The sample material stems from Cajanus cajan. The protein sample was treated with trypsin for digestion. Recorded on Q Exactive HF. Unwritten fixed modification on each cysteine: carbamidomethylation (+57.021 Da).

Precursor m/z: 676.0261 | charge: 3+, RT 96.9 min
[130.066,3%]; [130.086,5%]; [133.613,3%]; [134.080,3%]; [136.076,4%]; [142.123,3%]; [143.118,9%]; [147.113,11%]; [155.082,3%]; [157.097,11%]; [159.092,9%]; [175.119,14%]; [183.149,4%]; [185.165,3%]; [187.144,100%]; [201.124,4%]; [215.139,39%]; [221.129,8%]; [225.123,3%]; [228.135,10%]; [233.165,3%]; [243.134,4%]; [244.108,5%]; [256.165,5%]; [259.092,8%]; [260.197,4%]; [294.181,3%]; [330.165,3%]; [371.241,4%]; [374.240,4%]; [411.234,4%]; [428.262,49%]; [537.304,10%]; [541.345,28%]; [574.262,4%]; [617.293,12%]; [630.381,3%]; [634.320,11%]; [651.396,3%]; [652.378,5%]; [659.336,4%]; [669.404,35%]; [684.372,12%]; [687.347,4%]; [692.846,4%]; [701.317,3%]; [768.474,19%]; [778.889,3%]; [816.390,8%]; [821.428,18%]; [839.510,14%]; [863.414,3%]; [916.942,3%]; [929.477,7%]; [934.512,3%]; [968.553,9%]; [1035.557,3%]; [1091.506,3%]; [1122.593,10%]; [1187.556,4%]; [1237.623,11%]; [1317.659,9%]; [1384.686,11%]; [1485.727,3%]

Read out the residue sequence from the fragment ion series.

The precursor, m/z 676.0261 with charge state 3+, has neutral mass 2025.056 Da.

y-ion series, C-terminus onward, starting at 19.018 (water plus a proton):
y1 147.113: +128.095 = K
y2 260.197: +113.084 = L/I
y3 374.240: +114.043 = N
y4 537.304: +163.064 = Y
y5 684.372: +147.068 = F
y6 821.428: +137.056 = H
y7 934.512: +113.084 = L/I
y8 1035.557: +101.045 = T
y9 1122.593: +87.036 = S
y10 1237.623: +115.030 = D
y11 1384.686: +147.063 = F
y12 1485.727: +101.041 = T
From the end of the y ladder to the whole peptide (MH+): 540.34 = a gap (residues unknown)

Result: [gap 540.34]TFDSTLHFYNLK, incomplete where a mass is shown. Each L may be isoleucine.

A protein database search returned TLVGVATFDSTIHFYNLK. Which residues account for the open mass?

540.34 Da is TLVGVA, whose residues add up to 540.327.
Total: 2025.057 Da calculated, 2025.056 Da from the precursor.

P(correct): 99%
What each peak is:
  187.144 a2
  215.139 b2
  821.428 y6
  684.372 y5
  1384.686 y11
  147.113 y1
  1237.623 y10
  157.097 internal VG
  537.304 y4
  228.135 internal NL
  1122.593 y9
  130.086 y1-NH3
  256.165 internal VGV
  136.076 imm Y
  260.197 y2
  692.846 y11 2+
  374.240 y3
  1485.727 y12
  1035.557 y8
  934.512 y7
  778.889 y13 2+
Probable co-eluting peptide: SDKGWLELEEAVQLGPVR/3 at m/z 676.02, with y1 175.119, y3 371.241, y4 428.262, y5 541.345, b5 574.262, y6 669.404, b6 687.347, y7 768.474, b7 816.390, y8 839.510, b8 929.477, y9 968.553, b10 1187.556